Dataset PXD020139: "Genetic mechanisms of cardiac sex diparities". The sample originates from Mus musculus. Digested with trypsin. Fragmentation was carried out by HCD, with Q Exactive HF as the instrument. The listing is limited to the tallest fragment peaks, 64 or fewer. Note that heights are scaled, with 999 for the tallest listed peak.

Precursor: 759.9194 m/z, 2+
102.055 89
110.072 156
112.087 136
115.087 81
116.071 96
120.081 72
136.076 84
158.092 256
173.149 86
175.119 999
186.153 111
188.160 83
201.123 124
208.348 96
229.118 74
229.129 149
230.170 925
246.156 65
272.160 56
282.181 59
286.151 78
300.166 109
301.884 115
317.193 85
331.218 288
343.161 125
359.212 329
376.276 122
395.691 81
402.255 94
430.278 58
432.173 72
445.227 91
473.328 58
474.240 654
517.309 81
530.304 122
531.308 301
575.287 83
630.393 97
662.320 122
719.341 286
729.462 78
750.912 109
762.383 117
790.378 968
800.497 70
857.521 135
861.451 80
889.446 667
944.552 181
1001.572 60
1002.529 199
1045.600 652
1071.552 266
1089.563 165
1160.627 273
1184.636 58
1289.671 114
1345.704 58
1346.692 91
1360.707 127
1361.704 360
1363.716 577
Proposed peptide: [TMT6plex]-EDTSGAVLSLAAR 0.99
Mods: a TMT 6/10/11-plex tag on the N-terminus; Calculated mass: 1517.8252 Da; Mass error: -0.6 ppm; Intensity explained: 71%; Bond coverage: 12 of 12; Order taken from the database: none
Peaks accounted for:
102.055 89 imm. E
110.072 156 n/a
112.087 136 imm. R-NH3
115.087 81 n/a
116.071 96 n/a
120.081 72 n/a
136.076 84 n/a
158.092 256 y1-NH3
173.149 86 n/a
175.119 999 y1
186.153 111 n/a
188.160 83 n/a
201.123 124 LS internal
208.348 96 n/a
229.118 74 n/a
229.129 149 y2-NH3
230.170 925 cleaved tag
246.156 65 y2
272.160 56 SLA internal
282.181 59 n/a
286.151 78 n/a
300.166 109 y3-NH3
301.884 115 n/a
317.193 85 y3
331.218 288 a1
343.161 125 n/a
359.212 329 b1
376.276 122 n/a
395.691 81 n/a
402.255 94 n/a
430.278 58 y4
432.173 72 n/a
445.227 91 n/a
473.328 58 n/a
474.240 654 b2
517.309 81 y5
530.304 122 n/a
531.308 301 n/a
575.287 83 b3
630.393 97 y6
662.320 122 b4
719.341 286 b5
729.462 78 y7
750.912 109 parent-H2O++
762.383 117 a6
790.378 968 b6
800.497 70 y8
857.521 135 y9
861.451 80 a7
889.446 667 b7
944.552 181 y10
1001.572 60 n/a
1002.529 199 b8
1045.600 652 y11
1071.552 266 b9-H2O
1089.563 165 b9
1160.627 273 y12
1184.636 58 b10-H2O
1289.671 114 n/a
1345.704 58 n/a
1346.692 91 n/a
1360.707 127 n/a
1361.704 360 n/a
1363.716 577 n/a